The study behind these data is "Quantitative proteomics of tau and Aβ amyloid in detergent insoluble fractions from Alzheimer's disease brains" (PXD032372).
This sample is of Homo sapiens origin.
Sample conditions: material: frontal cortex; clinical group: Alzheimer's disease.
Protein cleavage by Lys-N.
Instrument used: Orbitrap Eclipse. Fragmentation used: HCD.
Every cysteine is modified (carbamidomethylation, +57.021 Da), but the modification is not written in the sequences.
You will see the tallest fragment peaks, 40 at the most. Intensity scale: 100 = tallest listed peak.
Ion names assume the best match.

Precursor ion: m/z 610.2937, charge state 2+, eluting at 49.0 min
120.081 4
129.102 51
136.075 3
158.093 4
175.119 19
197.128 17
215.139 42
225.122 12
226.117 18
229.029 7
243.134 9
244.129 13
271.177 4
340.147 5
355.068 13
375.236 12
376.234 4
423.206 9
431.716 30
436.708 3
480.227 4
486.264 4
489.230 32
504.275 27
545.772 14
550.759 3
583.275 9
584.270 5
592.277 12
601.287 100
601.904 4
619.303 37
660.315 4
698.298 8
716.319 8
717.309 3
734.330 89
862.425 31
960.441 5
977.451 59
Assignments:
m/z 175.119: y1
m/z 375.236: y3
m/z 504.275: y4
m/z 619.303: y5
m/z 734.330: y6
m/z 862.425: y7
m/z 431.716: y7++
m/z 977.451: y8
m/z 489.230: y8++
m/z 545.772: y9++
m/z 243.134: b2
m/z 601.287: b5
m/z 716.319: b6
m/z 158.093: y1-NH3
m/z 271.177: y2-NH3
m/z 486.264: y4-H2O
m/z 717.309: y6-NH3
m/z 423.206: y7-NH3++
m/z 480.227: y8-H2O++
m/z 225.122: b2-H2O
m/z 340.147: b3-H2O
m/z 583.275: b5-H2O
m/z 698.298: b6-H2O
m/z 215.139: a2
m/z 244.129: internal-DK
Suggested sequence: ELDKDDESLR [confident]
Calculated monoisotopic mass: 1218.5728 Da
Mass error: +0.0 ppm
Explained intensity: 79%
Cleavages seen: 8 of 9
Organism: Homo sapiens
Termini: one end was not made by the enzyme